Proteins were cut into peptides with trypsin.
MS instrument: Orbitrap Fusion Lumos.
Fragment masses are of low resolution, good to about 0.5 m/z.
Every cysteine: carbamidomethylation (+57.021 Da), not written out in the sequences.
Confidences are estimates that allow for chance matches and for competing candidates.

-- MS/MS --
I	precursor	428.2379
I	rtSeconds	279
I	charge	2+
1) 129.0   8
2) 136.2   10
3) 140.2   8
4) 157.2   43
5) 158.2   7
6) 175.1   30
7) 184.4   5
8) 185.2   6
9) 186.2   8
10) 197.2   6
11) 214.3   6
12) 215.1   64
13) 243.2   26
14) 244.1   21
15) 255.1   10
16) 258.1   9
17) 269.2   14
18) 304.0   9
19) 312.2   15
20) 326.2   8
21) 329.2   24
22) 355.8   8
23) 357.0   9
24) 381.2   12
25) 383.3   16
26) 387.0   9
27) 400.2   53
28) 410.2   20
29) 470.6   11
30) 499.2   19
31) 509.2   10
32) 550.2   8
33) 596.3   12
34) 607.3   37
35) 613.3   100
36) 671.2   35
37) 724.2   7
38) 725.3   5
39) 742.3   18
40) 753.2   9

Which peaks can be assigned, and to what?
- y1-H2O, 157.2
- y1, 175.1
- a2, 215.1
- b2, 243.2
- y2-NH3, 255.1
- y3-NH3, 312.2
- y3 or a3, 329.2
- y4, 400.2
- y5, 499.2
- b5-H2O, 509.2
- y6-NH3, 596.3
- y6, 613.3
- y7-H2O, 724.2
- y7, 742.3

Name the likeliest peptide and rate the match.
1. LENVAGPR, very high

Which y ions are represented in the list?
y1, y4, y5, y6 and y7.

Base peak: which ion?
m/z: 613.3 | Ion: y6 | Description: the last 6 residues (NVAGPR), charge 1+

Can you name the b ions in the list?
b2.

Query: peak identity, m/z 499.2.
m/z 499.2 is y5: the last 5 residues (VAGPR), charge 1+.